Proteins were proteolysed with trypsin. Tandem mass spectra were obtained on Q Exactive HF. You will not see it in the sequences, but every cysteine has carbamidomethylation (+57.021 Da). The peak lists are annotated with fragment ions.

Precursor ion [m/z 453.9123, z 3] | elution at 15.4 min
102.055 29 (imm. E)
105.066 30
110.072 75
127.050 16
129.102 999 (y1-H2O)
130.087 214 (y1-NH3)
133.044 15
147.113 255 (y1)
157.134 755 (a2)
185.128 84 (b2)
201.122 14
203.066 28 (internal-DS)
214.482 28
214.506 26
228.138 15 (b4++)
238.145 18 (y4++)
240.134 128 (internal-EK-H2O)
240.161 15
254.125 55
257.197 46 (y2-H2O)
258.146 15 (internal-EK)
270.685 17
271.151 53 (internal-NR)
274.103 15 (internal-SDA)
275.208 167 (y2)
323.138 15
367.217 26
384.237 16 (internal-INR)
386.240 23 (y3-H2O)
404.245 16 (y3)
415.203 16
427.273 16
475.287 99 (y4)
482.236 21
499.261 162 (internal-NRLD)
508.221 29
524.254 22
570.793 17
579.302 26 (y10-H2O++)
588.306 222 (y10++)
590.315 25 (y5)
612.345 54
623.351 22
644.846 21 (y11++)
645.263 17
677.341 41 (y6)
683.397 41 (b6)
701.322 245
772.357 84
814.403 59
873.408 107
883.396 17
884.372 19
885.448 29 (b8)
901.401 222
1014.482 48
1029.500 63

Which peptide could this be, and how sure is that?
* AINRLDSDAEKK (prob. 99%)

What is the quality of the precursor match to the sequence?
That is an error of -0.2 ppm, since the calculated m/z is 453.9124.

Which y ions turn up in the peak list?
y1, y2, y3, y4, y5, y6, y10 and y11.